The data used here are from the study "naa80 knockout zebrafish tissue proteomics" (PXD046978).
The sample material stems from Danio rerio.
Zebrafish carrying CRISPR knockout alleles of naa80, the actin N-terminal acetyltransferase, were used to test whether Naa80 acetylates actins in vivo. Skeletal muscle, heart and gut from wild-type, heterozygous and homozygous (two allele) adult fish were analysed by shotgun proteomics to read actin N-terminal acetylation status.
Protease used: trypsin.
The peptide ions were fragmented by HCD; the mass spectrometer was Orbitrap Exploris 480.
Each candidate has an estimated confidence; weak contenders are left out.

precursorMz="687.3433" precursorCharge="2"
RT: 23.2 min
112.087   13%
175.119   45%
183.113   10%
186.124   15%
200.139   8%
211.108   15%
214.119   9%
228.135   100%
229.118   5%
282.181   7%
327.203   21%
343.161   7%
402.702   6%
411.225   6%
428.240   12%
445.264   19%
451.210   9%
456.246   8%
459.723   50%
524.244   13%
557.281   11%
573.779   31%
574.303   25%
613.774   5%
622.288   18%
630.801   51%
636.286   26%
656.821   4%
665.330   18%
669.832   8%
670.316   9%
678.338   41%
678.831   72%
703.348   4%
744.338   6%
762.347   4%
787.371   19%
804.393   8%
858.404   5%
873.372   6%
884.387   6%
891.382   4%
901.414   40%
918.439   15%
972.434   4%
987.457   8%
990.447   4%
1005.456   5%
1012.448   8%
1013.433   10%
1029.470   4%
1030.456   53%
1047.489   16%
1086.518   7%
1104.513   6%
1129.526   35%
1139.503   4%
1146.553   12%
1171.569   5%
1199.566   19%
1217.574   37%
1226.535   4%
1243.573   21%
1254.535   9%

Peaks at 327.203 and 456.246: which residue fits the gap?
The gap amounts to 129.043; the matching residue is glutamate (E) at residue mass 129.043.

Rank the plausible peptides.
INVENTEENRR (confidence 99%)

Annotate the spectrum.
112.087 = immonium R-NH3, 175.119 = y1+, 186.124 = NV-CO internal, 200.139 = a2+, 211.108 = b2-NH3+, 214.119 = NV internal, 228.135 = b2+, 229.118 = VE internal, 327.203 = b3+, 343.161 = NVE internal, 402.702 = y6++, 428.240 = y3-NH3+, 445.264 = y3+, 451.210 = y7-NH3++, 456.246 = b4+, 459.723 = y7++, 524.244 = y8++, 557.281 = y4-NH3+, 573.779 = y9++, 574.303 = y4+, 622.288 = y10-NH3++, 630.801 = y10++, 678.338 = p-H2O++, 678.831 = p-NH3++, 703.348 = y5+, 787.371 = y6-NH3+, 804.393 = y6+, 901.414 = y7-NH3+, 918.439 = y7+, 1029.470 = y8-H2O+, 1030.456 = y8-NH3+, 1047.489 = y8+, 1129.526 = y9-NH3+, 1146.553 = y9+, 1171.569 = a10+, 1199.566 = b10+, 1243.573 = y10-NH3+

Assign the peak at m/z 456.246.
For m/z 456.246, the assignment is b4+: the first 4 residues (INVE), charge 1+.

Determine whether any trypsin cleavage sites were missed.
1, located after R10.

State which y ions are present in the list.
y1, y3, y4, y5, y6, y7, y8, y9 and y10.

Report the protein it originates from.
Fructose-bisphosphate aldolase B (aldob, Q8JH71), residues 47 to 57.